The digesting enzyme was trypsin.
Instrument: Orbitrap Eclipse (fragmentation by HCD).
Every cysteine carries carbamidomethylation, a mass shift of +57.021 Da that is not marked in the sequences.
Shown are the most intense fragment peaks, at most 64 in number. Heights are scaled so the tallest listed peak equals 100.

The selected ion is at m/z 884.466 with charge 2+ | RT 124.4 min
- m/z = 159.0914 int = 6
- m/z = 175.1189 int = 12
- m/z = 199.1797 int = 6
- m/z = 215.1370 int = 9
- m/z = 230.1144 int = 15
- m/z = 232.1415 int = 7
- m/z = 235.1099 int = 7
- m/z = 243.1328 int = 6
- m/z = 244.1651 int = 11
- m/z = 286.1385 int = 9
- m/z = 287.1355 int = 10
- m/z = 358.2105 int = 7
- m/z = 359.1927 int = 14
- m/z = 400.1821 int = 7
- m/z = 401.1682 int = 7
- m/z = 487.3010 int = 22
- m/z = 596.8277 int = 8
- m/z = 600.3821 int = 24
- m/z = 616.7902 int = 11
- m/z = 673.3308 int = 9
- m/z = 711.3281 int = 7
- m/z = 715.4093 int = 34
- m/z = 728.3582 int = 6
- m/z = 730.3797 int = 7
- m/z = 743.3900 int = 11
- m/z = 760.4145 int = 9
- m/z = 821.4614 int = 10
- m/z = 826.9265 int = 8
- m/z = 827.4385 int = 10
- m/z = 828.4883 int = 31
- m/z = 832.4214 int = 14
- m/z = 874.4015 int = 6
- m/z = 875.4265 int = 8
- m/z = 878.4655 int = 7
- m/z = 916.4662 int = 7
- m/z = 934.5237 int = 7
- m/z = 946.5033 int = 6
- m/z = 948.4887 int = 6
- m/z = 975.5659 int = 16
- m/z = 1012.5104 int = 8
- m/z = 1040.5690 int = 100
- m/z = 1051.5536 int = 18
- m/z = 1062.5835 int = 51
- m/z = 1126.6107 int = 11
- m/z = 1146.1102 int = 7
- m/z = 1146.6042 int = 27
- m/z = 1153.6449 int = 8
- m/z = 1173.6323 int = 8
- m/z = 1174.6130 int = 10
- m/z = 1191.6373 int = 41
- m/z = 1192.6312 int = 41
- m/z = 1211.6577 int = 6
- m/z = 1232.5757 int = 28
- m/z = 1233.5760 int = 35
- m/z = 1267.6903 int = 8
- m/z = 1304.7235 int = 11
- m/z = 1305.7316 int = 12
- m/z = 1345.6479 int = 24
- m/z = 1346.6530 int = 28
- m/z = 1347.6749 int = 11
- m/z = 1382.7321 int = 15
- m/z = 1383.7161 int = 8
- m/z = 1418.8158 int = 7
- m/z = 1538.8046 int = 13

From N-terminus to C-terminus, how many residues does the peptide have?
Number of residues: 17.

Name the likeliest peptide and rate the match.
  TQGVDNLPDDIIAALGR, 0.98

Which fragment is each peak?
y1 175.1189, y2 232.1415, y5 487.3010, y6 600.3821, y8 828.4883, y10 1040.5690, y11 1153.6449, y12 1267.6903, y13 1382.7321, y15 1538.8046, b2 230.1144, b3 287.1355, b7 728.3582, b7-NH3 711.3281, internal QGVD 400.1821
Looks chimeric with: KTEPATGFIDGDLIESFLDISRPK/3 at m/z 883.79, with y2 244.1651, b3 359.1927, y6 715.4093, b8 832.4214, y8 975.5659, y10 1191.6373, b12 1232.5757, y11 1304.7235